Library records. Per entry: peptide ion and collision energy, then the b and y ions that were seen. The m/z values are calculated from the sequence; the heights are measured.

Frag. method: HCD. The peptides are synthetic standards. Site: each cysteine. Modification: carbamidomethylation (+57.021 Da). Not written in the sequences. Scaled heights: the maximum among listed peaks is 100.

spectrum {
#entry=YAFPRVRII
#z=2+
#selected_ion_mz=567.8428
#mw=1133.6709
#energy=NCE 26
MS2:
132.102   15% y1
235.108   73% b2
245.186   9% y2
377.258   26% y6++
382.176   31% b3
445.753   100% b7++
450.793   13% y7++
486.311   9% y8++
502.295   37% b8++
635.330   9% b5
753.509   13% y6
}

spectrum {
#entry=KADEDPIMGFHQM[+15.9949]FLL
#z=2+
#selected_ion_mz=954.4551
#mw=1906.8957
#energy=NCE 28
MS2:
200.139   8% b2
245.186   2% y2
315.166   15% b3
444.209   10% b4
539.290   3% y4
559.236   100% b5
621.285   5% b11++
667.348   4% y5
675.341   2% y11++
685.314   20% b12++
758.832   50% b13++
769.373   20% b7
804.407   14% y6
832.366   58% b14++
888.908   92% b15++
900.413   22% b8
951.476   8% y7
957.435   6% b9
1008.497   20% y8
1104.503   11% b10
1139.538   13% y9
1241.562   13% b11
1349.674   28% y11
1369.620   6% b12
1464.701   2% y12
}

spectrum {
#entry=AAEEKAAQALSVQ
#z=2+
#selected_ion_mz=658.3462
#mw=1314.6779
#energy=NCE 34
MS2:
143.081   12% b2
147.076   100% y1
246.145   32% y2
272.124   5% b3
333.177   5% y3
400.201   8% b8++
401.167   7% b4
435.719   8% b9++
446.261   2% y4
529.262   7% b5
535.777   3% b11++
600.299   13% b6
671.336   12% b7
799.394   16% b8
870.432   22% b9
983.516   6% b10
1070.548   5% b11
1169.616   1% b12
}

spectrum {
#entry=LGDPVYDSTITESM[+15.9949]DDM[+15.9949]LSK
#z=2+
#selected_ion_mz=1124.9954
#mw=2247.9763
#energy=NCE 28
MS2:
147.113   8% y1
234.145   11% y2
286.140   8% b3
383.193   6% b4
482.261   60% b5
494.264   8% y4
609.291   10% y5
645.324   54% b6
724.318   6% y6
760.351   37% b7
847.383   20% b8
948.431   25% b9
958.386   52% y8
982.429   49% y17++
1061.515   30% b10
1087.428   26% y9
1162.563   7% b11
1188.476   100% y10
1301.560   27% y11
1402.608   8% y12
1489.640   20% y13
1604.667   24% y14
}

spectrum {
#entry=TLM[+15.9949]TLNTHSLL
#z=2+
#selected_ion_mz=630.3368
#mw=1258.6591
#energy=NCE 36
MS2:
132.102   18% y1
215.139   100% b2
245.186   10% y2
362.174   30% b3
399.229   7% y7++
463.222   7% b4
469.277   71% y4
570.325   36% y5
684.367   54% y6
797.452   31% y7
898.499   53% y8
1045.535   45% y9
}

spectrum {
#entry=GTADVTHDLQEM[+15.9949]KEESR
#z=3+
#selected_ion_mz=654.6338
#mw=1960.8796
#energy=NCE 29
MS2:
159.076   30% b2
175.119   4% y1
230.114   1% b3
262.151   30% y2
324.669   5% y5++
345.140   26% b4
391.194   11% y3
398.187   16% y6++
444.209   10% b5
455.717   1% b9++
462.708   7% y7++
520.236   21% y4
526.737   3% y8++
545.257   5% b6
583.280   14% y9++
584.267   4% b11++
640.793   18% y10++
648.331   16% y5
682.315   4% b7
709.322   58% y11++
759.846   100% y12++
786.354   3% b14++
795.367   10% y6
797.342   11% b8
809.380   40% y13++
850.875   11% b15++
866.894   56% y14++
894.391   1% b16++
902.413   78% y15++
910.427   10% b9
924.409   12% y7
1038.485   8% b10
1052.468   5% y8
1165.552   4% y9
1167.528   10% b11
1280.579   5% y10
}

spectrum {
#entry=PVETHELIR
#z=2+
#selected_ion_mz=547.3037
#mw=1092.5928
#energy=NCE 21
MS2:
175.119   28% y1
197.128   55% b2
288.203   41% y2
326.171   24% b3
384.722   2% y6++
401.287   26% y3
427.219   16% b4
449.243   34% y7++
498.777   32% y8++
530.330   19% y4
564.278   13% b5
667.389   27% y5
768.436   43% y6
897.479   100% y7
919.488   14% b8
996.547   9% y8
}

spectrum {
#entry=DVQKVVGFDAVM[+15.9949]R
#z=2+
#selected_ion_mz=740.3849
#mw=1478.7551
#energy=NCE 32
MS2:
175.119   7% y1
215.103   30% b2
343.161   40% b3
471.256   16% b4
492.260   18% y4
569.308   16% y10++
570.325   66% b5
607.287   8% y5
633.337   8% y11++
669.393   21% b6
682.871   5% y12++
754.355   9% y6
811.377   64% y7
910.445   100% y8
1009.514   58% y9
1137.609   19% y10
}